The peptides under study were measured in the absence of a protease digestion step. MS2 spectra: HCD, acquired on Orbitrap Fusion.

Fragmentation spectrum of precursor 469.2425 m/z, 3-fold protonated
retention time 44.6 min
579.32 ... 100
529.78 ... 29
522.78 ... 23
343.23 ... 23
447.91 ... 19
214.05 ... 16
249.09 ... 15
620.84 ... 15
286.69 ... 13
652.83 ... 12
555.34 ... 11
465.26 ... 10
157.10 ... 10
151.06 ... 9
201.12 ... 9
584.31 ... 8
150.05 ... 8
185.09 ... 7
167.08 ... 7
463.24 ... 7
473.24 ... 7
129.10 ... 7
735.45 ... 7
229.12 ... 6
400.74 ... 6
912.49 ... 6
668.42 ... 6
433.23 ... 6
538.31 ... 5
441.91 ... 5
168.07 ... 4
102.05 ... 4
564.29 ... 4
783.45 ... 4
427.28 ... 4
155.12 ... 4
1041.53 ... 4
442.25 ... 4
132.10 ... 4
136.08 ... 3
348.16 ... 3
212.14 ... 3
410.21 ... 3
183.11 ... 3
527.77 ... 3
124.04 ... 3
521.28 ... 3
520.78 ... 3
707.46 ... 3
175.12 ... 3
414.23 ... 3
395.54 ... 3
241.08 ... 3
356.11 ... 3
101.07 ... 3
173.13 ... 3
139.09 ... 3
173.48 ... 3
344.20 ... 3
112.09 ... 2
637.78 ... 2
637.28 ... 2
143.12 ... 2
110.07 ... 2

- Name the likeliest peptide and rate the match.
  TM(ox)VEEDLQRRL (very strong)

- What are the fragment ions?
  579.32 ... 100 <y9++>
529.78 ... 29 <y8++>
522.78 ... 23 <?>
343.23 ... 23 <y5++>
447.91 ... 19 <precursor-CH4SO+++>
214.05 ... 16 <?>
249.09 ... 15 <b2>
620.84 ... 15 <y10-CH4SO++>
286.69 ... 13 <y4++>
652.83 ... 12 <y10++>
555.34 ... 11 <y4-NH3>
465.26 ... 10 <y7++>
157.10 ... 10 <?>
151.06 ... 9 <?>
201.12 ... 9 <VE-CO internal>
584.31 ... 8 <?>
150.05 ... 8 <?>
185.09 ... 7 <b2-CH4SO>
167.08 ... 7 <?>
463.24 ... 7 <precursor-H2O+++>
473.24 ... 7 <?>
129.10 ... 7 <?>
735.45 ... 7 <?>
229.12 ... 6 <VE internal>
400.74 ... 6 <y6++>
912.49 ... 6 <y7-NH3>
668.42 ... 6 <y5-NH3>
433.23 ... 6 <?>
538.31 ... 5 <?>
441.91 ... 5 <?>
168.07 ... 4 <?>
102.05 ... 4 <imm E>
564.29 ... 4 <?>
783.45 ... 4 <y6-NH3>
427.28 ... 4 <y3-NH3>
155.12 ... 4 <?>
1041.53 ... 4 <y8-NH3>
442.25 ... 4 <?>
132.10 ... 4 <y1>
136.08 ... 3 <?>
348.16 ... 3 <b3>
212.14 ... 3 <?>
410.21 ... 3 <?>
183.11 ... 3 <?>
527.77 ... 3 <?>
124.04 ... 3 <?>
521.28 ... 3 <y8-H2O++ 13C>
520.78 ... 3 <y8-H2O++>
707.46 ... 3 <?>
175.12 ... 3 <?>
414.23 ... 3 <?>
395.54 ... 3 <?>
241.08 ... 3 <?>
356.11 ... 3 <?>
101.07 ... 3 <imm Q>
173.13 ... 3 <?>
139.09 ... 3 <?>
173.48 ... 3 <?>
344.20 ... 3 <?>
112.09 ... 2 <imm R-NH3>
637.78 ... 2 <?>
637.28 ... 2 <?>
143.12 ... 2 <?>
110.07 ... 2 <?>